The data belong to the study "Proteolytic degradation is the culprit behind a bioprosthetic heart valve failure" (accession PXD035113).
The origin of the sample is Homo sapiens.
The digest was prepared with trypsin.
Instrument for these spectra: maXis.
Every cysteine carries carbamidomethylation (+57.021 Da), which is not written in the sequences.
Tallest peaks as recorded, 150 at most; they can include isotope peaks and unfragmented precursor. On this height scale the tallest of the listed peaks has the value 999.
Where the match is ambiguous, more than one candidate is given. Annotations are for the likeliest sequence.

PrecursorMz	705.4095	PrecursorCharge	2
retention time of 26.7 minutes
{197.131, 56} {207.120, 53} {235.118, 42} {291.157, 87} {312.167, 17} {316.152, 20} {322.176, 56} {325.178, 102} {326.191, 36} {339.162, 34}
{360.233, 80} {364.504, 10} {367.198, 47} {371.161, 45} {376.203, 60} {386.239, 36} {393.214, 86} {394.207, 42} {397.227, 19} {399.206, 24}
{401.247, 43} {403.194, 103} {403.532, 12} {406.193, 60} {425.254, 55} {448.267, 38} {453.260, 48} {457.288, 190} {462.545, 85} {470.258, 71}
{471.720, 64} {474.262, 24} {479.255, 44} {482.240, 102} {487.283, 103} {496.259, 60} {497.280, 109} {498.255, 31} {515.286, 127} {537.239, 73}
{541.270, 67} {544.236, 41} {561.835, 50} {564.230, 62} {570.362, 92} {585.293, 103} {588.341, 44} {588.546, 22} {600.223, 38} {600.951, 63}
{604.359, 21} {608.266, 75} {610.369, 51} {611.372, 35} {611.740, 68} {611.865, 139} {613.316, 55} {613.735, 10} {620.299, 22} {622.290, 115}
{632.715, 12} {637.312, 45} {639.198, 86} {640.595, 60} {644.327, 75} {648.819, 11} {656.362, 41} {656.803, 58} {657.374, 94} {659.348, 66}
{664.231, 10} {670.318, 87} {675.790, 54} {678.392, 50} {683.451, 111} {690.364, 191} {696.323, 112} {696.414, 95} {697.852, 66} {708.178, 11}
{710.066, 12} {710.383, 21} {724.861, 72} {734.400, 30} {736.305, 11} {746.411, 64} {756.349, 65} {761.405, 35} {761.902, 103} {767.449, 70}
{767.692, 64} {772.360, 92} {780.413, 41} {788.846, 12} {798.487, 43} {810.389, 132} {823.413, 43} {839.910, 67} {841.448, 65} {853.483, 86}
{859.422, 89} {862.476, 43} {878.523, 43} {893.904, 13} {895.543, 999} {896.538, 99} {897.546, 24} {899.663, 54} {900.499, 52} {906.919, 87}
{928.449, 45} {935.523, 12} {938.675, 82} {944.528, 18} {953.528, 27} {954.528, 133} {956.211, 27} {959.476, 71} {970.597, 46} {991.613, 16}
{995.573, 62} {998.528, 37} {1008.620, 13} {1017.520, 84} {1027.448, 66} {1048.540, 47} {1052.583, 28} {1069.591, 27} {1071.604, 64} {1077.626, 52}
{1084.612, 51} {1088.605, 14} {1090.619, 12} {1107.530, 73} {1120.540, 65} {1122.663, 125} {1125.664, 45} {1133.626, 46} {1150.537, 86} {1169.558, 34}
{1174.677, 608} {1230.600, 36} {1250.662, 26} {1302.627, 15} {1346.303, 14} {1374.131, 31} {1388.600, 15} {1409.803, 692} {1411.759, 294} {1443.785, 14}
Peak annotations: 895.543: y8+; 1409.803: precursor+; 457.288: y4+; 515.286: b5+; 1122.663: y10+; 683.451: y6+; 497.280: b5-H2O+; 696.414: precursor-H2O++; 570.362: y5+; 360.233: y3+; 561.835: y10++; 823.413: b8-NH3+; 878.523: y8-NH3+; 798.487: y7+; 448.267: y8++; 498.255: b5-NH3+; 953.528: b9+; 991.613: y9-NH3+; 1008.620: y9+; 935.523: b9-H2O+
Sequence: TSVNIPDLLPGRK, 0.99
Intensity explained: 27% | Backbone bonds with an ion: 8 of 12 | Organism: Homo sapiens | Observed mass: 1408.804 Da | Residues whose order the peaks leave open: T1-V3, G11-K13